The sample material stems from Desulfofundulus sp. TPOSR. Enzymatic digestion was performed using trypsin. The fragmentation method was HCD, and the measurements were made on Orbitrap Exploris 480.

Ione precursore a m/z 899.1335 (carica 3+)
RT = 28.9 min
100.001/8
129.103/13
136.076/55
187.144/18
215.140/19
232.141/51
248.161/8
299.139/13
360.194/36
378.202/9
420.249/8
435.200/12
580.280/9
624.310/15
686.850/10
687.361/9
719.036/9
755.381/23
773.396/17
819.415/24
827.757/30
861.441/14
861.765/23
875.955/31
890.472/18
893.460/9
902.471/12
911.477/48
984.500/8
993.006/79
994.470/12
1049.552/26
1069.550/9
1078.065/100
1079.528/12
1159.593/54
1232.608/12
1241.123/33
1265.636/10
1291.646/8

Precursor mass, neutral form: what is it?
2694.379 Da, i.e. (m/z − 1.00728) × 3.

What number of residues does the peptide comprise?
Number of residues: 25.

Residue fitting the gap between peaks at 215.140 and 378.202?
gap=163.062; residue=tyrosine (Y); residue mass=163.063

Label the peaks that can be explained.
y2: 232.141
y10: 902.471
y12: 1159.593
y12²⁺: 580.280
y14²⁺: 686.850
y15²⁺: 755.381
y16²⁺: 819.415
y17²⁺: 875.955
y18²⁺: 911.477
y19²⁺: 993.006
y20²⁺: 1049.552
y21²⁺: 1078.065
y22³⁺: 773.396
y23²⁺: 1241.123
y23³⁺: 827.757
y24²⁺: 1291.646
b2: 215.140
b3: 378.202
b23²⁺: 1232.608
y19-NH3²⁺: 984.500
y21-NH3²⁺: 1069.550
b3-H2O: 360.194
a2: 187.144
precursor-NH3³⁺: 893.460
Imm-Y: 136.076

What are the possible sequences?
LTYYGLYALQHRGQESAGIAVGDGR, 0.90